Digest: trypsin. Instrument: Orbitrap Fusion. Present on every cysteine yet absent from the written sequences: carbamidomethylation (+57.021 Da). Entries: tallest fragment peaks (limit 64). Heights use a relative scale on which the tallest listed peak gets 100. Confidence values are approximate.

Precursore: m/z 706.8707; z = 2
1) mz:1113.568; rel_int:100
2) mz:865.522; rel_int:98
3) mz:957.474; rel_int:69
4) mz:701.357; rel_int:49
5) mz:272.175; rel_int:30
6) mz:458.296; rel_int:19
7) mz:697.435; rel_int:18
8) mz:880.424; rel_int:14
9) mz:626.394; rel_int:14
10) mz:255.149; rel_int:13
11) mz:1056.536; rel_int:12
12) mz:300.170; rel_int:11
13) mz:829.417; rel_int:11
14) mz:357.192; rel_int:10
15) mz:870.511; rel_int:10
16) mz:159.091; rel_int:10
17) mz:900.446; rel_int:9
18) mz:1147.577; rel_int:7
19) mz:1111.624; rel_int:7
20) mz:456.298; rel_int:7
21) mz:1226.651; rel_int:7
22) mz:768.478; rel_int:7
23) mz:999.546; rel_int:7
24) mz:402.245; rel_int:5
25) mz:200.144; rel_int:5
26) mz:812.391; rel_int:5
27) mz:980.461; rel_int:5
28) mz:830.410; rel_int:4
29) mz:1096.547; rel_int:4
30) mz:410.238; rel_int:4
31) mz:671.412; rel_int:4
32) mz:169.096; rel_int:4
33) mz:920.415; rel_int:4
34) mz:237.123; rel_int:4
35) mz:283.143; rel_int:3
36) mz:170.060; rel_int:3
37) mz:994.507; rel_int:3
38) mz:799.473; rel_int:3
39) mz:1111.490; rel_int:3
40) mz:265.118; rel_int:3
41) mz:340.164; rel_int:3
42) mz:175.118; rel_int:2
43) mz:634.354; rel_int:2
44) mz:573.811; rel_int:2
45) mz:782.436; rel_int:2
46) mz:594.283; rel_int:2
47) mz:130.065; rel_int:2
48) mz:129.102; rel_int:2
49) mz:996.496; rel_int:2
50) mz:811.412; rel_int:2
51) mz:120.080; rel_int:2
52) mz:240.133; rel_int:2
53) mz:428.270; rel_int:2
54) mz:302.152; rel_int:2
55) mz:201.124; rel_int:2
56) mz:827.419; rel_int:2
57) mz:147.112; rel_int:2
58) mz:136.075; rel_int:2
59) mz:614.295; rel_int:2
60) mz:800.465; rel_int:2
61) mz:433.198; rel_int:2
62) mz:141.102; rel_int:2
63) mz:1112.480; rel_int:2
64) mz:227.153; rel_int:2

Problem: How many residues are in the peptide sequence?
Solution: 13 amino acid residues.

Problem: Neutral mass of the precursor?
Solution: 1411.727 Da. Working: subtract the proton mass 1.00728 from the m/z, then multiply by 2.

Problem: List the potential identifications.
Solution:
  WLGVGAQPSDQVR (firm, 99%)

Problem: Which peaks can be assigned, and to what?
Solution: 1113.57 (y11), 957.47 (y9), 701.36 (y6), 272.18 (a2), 1056.54 (y10), 300.17 (b2), 829.42 (y7), 357.19 (b3), 159.09 (Imm-W), 900.45 (y8), 1226.65 (y12), 402.25 (y3), 812.39 (y7-NH3), 1096.55 (y11-NH3), 175.12 (y1), 811.41 (y7-H2O)

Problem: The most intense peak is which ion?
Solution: What appears at m/z 1113.568 is y11, namely the last 11 residues (GVGAQPSDQVR), charge 1+.